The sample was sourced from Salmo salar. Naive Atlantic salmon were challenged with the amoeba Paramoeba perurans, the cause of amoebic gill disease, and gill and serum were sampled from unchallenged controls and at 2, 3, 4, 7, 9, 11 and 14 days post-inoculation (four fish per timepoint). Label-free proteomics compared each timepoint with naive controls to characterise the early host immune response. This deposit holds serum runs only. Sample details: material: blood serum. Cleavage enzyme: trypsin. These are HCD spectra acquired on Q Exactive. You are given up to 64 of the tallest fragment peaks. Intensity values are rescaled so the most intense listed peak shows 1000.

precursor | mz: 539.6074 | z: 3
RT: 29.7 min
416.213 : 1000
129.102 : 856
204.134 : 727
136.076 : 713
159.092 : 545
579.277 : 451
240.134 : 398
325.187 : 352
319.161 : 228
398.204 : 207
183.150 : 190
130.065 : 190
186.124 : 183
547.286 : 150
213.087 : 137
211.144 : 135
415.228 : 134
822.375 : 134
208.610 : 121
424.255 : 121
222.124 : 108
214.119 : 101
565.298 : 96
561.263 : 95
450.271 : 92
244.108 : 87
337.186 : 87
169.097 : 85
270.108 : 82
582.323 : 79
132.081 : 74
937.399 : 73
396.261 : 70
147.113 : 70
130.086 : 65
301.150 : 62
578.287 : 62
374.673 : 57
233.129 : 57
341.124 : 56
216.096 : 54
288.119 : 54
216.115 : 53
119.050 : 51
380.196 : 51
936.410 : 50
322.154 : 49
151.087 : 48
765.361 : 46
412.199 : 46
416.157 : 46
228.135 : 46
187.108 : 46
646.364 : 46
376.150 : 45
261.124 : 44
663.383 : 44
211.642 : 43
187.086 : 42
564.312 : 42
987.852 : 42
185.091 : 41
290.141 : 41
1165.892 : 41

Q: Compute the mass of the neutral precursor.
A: 1615.800 Da = 3 × (m/z − 1.00728).

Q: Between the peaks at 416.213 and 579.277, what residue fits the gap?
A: Gap 163.064: tyrosine (Y), residue mass 163.063.

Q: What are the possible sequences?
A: EKPLNVNGWYPN(+0.98)GK
Assignment confidence: 99%
Lower-ranked matches: nothing close

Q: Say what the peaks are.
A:
y1-H2O 129.102
y1-NH3 130.086
Y immonium 136.076
y1 147.113
W immonium 159.092
b3-H2O++ 169.097
PL-CO internal 183.150
PN(+0.98)-CO internal 185.091
y2-H2O 186.124
y2-NH3 187.108
y2 204.134
y4++ 208.610
PL internal 211.144
PN(+0.98) internal 213.087
NV internal 214.119
GW-CO internal 216.115
LN internal 228.135
YP-CO internal 233.129
b2-H2O 240.134
GW internal 244.108
YP internal 261.124
PN(+0.98)G internal 270.108
y5++ 290.141
y3-H2O 301.150
y3 319.161
PLN internal 325.187
b3-H2O 337.186
y6-NH3++ 374.673
YPN(+0.98) internal 376.150
y4-H2O 398.204
y4 416.213
PLNV internal 424.255
b4-H2O 450.271
b5-H2O 564.312
b5-NH3 565.298
y5 579.277
b5 582.323
b6-H2O 663.383
y6 765.361
y7 822.375
y8 936.410

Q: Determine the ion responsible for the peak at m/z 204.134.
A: m/z 204.134 is y2: the last 2 residues (GK), charge 1+.

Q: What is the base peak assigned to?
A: Ion: y4. m/z: 416.213. Corresponds to the last 4 residues (PNGK), charge 1+.

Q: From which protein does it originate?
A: Complement factor H-like (LOC106598656, A0ABM3EHC4), residues 107 to 120.

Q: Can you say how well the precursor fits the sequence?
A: The deviation from the calculated m/z of 539.6071 is +0.6 ppm.